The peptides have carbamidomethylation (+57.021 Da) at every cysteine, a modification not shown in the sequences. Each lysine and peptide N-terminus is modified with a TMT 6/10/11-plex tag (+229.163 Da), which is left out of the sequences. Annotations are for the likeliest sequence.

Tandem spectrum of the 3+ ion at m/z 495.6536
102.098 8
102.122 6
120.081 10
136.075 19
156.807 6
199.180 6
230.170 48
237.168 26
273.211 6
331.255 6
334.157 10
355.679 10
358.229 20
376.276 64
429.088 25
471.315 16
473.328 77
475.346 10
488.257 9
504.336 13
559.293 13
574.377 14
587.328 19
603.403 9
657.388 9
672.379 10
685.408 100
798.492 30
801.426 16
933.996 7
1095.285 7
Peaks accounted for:
376.276 y1
473.328 y2
237.168 y2(2+)
574.377 y3
358.229 b1
471.315 b2
685.408 b4
798.492 b5
230.170 intact tag
Matches:
* QLVDLLTPK: almost certain, 99%
Chemical formula: C63[13C]8H123N13[15N]2O18 | Error: +0.7 ppm | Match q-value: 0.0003

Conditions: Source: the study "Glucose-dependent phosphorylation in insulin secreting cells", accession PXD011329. Biological source: Rattus norvegicus. Sample details: strain: INS-1E; material: cell lysate; medium: Krebs-Ringer bicarbonate HEPES buffer; multiplexed conditions: high glucose 16.7 mM and low glucose 2.5 mM at 5, 30 and 60 min. Cleaved with trypsin. The instrument used was LTQ Orbitrap Elite.